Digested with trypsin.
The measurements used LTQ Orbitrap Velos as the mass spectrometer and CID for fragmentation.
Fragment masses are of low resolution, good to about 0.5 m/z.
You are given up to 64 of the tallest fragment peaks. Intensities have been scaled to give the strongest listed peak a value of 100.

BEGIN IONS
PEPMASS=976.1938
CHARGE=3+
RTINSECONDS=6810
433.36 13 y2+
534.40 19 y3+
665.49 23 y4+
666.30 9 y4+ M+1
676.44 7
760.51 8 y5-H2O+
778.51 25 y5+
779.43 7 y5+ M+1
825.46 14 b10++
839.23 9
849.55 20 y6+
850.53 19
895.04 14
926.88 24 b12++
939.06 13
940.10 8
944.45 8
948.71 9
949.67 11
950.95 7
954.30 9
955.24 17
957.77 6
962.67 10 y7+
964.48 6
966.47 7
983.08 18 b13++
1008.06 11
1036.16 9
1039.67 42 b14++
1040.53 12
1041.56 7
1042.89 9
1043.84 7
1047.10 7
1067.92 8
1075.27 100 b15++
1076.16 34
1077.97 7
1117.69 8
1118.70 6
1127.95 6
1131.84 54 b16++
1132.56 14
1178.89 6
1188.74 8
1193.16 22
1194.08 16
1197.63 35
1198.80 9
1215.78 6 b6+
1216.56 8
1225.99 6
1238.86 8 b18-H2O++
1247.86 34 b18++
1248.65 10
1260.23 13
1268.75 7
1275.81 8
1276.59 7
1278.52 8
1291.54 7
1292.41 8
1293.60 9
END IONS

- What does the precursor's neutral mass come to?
  Mass (neutral) 2925.560 Da, computed as (m/z − 1.00728) × 3.

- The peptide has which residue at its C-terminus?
  K (lysine).

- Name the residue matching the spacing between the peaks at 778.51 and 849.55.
  Peak-to-peak difference 71.04; matches alanine (A), residue mass 71.04.

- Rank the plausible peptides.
  (tmt)-K(tmt)ADC(nem)TITM(ox)ADSDLLALMTGK(tmt)
Chance of being right: 99%

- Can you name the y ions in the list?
  y2, y3, y4, y5, y6 and y7.

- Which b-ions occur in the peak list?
  b6, b10, b12, b13, b14, b15, b16 and b18.

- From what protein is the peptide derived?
  Sterol carrier protein 2 (Scp2, P32020), residues 492 to 511.